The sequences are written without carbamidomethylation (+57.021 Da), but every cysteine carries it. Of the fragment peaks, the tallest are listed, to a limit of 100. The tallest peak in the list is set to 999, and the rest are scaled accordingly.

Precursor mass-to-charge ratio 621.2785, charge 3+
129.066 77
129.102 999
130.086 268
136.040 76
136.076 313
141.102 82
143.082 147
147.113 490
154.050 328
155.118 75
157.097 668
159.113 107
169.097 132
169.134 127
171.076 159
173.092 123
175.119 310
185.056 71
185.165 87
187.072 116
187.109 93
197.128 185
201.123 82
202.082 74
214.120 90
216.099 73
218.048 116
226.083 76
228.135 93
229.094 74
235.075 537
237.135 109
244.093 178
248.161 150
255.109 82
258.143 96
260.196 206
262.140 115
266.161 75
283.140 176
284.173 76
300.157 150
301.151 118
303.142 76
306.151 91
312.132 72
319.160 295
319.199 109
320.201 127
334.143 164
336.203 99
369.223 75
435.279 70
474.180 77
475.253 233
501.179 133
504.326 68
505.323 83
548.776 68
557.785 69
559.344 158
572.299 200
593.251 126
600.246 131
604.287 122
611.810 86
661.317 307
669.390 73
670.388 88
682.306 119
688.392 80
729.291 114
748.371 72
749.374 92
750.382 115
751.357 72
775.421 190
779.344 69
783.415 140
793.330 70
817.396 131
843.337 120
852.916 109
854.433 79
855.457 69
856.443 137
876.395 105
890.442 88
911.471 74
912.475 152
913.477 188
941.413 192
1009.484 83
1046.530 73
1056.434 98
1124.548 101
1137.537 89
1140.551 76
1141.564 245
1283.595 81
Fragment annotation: 129.102 = y1-H2O | 130.086 = y1-NH3 | 147.113 = y1 | 171.076 = b2-CH4SO | 235.075 = b2 | 260.196 = y2 | 501.179 = b4 | 559.344 = y5 | 600.246 = b5 | 670.388 = y6-H2O | 688.392 = y6 | 729.291 = b6 | 775.421 = y7 | 843.337 = b7 | 890.442 = y8
What it could be:
#1 M[+15.9949]SHEVENEDSEGELLK, 99%
Mods: oxidation on M1; Chemical formula: C75H120N20O33S; Error: +4.8 ppm; Backbone bonds with an ion: 11 of 15; Precursor neutral mass: 1860.814 Da; Order taken from the database: M1-S2, H3-E4, G12-L14

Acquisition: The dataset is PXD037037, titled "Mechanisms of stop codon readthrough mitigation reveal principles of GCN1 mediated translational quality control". The study's record names Caenorhabditis elegans and Homo sapiens. Proteolytic enzyme: trypsin. Instrument used: Q Exactive HF. Fragmentation used: HCD.